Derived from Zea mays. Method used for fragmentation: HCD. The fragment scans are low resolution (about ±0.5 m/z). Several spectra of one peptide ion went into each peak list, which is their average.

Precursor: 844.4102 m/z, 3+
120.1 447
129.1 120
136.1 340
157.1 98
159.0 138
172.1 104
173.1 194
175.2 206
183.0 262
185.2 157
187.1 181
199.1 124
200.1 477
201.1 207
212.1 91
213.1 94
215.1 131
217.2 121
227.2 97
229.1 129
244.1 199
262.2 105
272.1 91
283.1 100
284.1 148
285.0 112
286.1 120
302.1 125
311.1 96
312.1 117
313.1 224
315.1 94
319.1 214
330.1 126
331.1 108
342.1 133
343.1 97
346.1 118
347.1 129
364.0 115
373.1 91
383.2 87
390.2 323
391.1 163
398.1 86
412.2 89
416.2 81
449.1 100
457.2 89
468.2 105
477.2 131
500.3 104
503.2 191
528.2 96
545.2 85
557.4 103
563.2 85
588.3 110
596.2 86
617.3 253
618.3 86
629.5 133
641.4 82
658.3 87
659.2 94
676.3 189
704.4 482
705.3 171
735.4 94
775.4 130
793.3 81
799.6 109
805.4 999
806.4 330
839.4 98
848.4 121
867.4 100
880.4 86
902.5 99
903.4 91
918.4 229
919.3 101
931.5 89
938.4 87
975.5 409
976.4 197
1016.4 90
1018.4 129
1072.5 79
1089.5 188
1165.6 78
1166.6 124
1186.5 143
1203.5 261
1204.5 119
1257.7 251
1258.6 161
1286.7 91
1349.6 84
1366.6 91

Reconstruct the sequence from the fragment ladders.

Since the precursor at m/z 844.4102 has charge 3+, its neutral mass is 2530.209 Da.

y series, C-terminal residue first, counted from water plus a proton (19.018):
y1 175.2: +156.2 = R
y2 262.2: +87.0 = S
y3 319.1: +56.9 = G
y4 390.2: +71.1 = A
y5 503.2: +113.0 = L/I
y6 617.3: +114.1 = N
y7 704.4: +87.1 = S
y8 805.4: +101.0 = T
y9 918.4: +113.0 = L/I
y10 975.5: +57.1 = G
y11 1089.5: +114.0 = N
y12 1203.5: +114.0 = N
y13 1366.6: +163.1 = Y
Final y -> MH+: 1164.6 = a gap, not read here

b ladder (N-terminus first), start = proton (1.007):
b2 200.1: +199.1 = a gap, perhaps A + K/Q
b3 347.1: +147.0 = F
b5 563.2: +216.1 = a gap, perhaps C + L/I, or D + T, or E + S
b6 676.3: +113.1 = L/I
b7 775.4: +99.1 = V
b9 1018.4: +243.0 = a gap, perhaps D + K/Q, or E + N, or G + W, or R + S
b10 1165.6: +147.2 = F

The steps fix (199.1 Da)F(216.1 Da)LV(243.0 Da)FYNNGLTSNLAGSR, where a mass stands for residues that they leave open. L stands for leucine or isoleucine, which have the same mass.

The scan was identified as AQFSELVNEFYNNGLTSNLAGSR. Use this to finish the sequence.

The gap of 199.1 is AQ, calculated 199.096.
The gap of 216.1 is SE, calculated 216.075.
The gap of 243.0 is NE, calculated 243.086.
The peptide's calculated mass is 2530.209 Da.

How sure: confident, 99%
Labelled peaks: y1+ +R (175.2), y2+ +S (262.2), y3+ +G (319.1), y4+ +A (390.2), y5+ +L (503.2), y6+ +N (617.3), y7+ +S (704.4), y8+ +T (805.4), y9+ +L (918.4), y10+ +G (975.5), y11+ +N (1089.5), y12+ +N (1203.5), y13+ +Y (1366.6), y21++ (1166.6), b2+ +AQ (200.1), b3+ +F (347.1), b5+ +SE (563.2), b6+ +L (676.3), b7+ +V (775.4), b9+ +NE (1018.4), b10+ +F (1165.6), y2-H2O+ (244.1), y3-NH3+ (302.1), y4-NH3+ (373.1), y11-NH3+ (1072.5), b2-NH3+ (183.0), b3-NH3+ (330.1), b4-H2O+ (416.2), b6-H2O+ (658.3), b6-NH3+ (659.2), a2+ (172.1), y11++ or b5-H2O+ (545.2), imm. F (120.1), imm. Y (136.1), y6+ M+1 (618.3), y7+ M+1 (705.3), y8+ M+1 (806.4), y9+ M+1 (919.3), y10+ M+1 (976.4), y12+ M+1 (1204.5)